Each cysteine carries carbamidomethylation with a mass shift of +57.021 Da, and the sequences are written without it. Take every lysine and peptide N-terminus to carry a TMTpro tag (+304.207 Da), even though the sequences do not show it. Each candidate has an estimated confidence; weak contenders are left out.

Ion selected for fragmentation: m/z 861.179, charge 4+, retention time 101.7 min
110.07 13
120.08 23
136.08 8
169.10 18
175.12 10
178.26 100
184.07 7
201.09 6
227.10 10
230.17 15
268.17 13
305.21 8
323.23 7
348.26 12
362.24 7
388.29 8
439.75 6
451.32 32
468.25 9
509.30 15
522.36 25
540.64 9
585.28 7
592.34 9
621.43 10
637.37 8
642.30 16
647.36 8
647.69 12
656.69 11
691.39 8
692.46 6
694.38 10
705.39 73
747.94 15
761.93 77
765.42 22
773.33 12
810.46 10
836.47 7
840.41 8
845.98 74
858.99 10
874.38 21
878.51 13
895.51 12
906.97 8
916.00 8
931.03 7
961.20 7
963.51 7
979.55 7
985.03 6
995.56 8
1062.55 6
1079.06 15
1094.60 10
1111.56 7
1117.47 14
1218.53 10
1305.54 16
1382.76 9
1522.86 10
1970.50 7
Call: FRLN[+0.9840]FLSPELPAVAEFSTNETMGHSADR
P(correct): 85%
Could also be: something else, probability 15%
Calculated monoisotopic mass: 3440.6995 Da | Matched intensity: 49% | Bonds covered: 16 of 27 | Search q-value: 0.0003 | From protein: Trifunctional enzyme subunit beta, mitochondrial (Hadhb, Q99JY0) | Protein positions: 203-230 | Neutral mass: 3440.687 Da
Assigned peaks: b10^2 = 761.93; b12^2 = 845.98; b9^2 = 705.39; F immonium = 120.08; y8 = 874.38; internal-PA = 169.10; y12 = 1305.54; y6 = 642.30; y10 = 1117.47; H immonium = 110.07; internal-PAV = 268.17; y7 = 773.33; b13^2 = 895.51; b10 = 1522.86; b11^2 = 810.46; y1 = 175.12; y11 = 1218.53; internal-PE = 227.10; b7^2 = 592.34; internal-PAVAE = 468.25; whole tag = 305.21; b15^2 = 995.56; y5 = 585.28; b14^2 = 931.03; internal-AE = 201.09

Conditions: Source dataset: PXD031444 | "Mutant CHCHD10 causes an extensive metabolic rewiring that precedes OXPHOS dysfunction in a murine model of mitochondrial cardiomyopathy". Material from Mus musculus was analysed. Enzymatic digestion was performed using trypsin. MS2 spectra: HCD, acquired on Orbitrap Fusion Lumos.